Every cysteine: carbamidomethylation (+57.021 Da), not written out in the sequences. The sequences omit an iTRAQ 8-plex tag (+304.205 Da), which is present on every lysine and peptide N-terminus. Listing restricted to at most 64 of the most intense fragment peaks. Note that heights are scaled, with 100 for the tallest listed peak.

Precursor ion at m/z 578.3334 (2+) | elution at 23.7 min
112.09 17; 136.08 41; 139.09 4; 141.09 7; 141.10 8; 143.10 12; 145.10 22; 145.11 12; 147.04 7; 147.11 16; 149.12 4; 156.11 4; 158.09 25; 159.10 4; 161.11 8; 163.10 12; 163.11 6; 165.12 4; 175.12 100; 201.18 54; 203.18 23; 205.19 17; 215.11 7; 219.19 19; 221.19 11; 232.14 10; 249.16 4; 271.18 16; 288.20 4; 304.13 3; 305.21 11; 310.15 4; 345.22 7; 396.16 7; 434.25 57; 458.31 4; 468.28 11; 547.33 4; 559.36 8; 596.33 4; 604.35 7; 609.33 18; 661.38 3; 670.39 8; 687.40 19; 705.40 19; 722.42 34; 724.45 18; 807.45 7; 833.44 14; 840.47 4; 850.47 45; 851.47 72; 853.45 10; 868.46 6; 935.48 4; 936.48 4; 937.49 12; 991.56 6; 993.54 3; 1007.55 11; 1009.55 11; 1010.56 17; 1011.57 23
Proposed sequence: EIGTYLR, probability 99%
Modifications: only the fixed ones
Precursor error: -6.9 ppm
Species: Microcystis aeruginosa
Observed mass: 1154.652 Da
Identified fragments:
175.12	y1
288.20	y2
609.33	y5
722.42	y6
434.25	b1
547.33	b2
604.35	b3
705.40	b4
868.46	b5
158.09	y1-NH3
271.18	y2-NH3
687.40	b4-H2O
850.47	b5-H2O
840.47	a5
112.09	R-NH3 immonium
136.08	Y immonium
305.21	cleaved tag

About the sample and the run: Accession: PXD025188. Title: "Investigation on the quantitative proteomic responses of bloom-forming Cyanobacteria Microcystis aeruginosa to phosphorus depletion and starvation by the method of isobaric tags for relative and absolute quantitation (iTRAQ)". Species sampled: Microcystis aeruginosa. Conditions of this sample: strain: FACHB-905; material: cells; medium: BG-11 with varied phosphorus; time: 7 days; mixed conditions: phosphorus 5.4 mg/L (2 replicates), 0.054 mg/L (3 replicates), 0 mg/L (3 replicates); fraction: SCX fraction 5. For digestion, trypsin was used. Instrument and fragmentation method: Q Exactive HF, HCD.